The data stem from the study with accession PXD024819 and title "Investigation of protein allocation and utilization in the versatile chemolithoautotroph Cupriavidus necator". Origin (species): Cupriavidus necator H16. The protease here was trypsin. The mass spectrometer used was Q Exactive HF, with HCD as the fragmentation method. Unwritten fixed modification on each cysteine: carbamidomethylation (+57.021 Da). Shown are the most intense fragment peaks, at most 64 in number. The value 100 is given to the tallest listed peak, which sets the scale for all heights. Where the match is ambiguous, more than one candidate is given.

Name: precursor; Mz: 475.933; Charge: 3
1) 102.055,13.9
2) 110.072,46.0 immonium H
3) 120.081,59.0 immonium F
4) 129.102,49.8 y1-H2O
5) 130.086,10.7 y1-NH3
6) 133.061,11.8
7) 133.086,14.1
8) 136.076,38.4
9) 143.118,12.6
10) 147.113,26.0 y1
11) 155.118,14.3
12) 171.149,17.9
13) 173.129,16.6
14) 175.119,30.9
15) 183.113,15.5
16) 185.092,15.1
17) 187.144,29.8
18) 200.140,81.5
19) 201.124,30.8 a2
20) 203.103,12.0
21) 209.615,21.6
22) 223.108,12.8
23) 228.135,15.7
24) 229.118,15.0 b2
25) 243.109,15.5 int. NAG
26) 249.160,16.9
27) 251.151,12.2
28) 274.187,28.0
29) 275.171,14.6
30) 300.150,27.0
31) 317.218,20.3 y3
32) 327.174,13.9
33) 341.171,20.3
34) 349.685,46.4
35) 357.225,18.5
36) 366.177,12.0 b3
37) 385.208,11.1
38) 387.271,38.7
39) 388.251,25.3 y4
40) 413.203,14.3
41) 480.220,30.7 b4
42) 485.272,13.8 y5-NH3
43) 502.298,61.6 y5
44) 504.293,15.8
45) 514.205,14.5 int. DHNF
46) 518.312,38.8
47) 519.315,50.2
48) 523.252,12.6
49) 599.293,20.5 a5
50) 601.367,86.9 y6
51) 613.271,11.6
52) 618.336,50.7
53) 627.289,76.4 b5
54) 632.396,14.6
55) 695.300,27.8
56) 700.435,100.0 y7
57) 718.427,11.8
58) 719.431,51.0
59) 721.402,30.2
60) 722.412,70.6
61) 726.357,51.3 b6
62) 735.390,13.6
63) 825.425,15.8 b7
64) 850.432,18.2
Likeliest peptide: IDHNFVVVNAGLK, 0.99
Modifications: none | Molecular formula: C65H104N18O18 | Calculated mass: 1424.7776 Da | Matched intensity: 43% | Protein: 30S ribosomal protein S1 (rpsA, Q0KDH6) | Residues: 36-48 | Observed mass: 1424.777 Da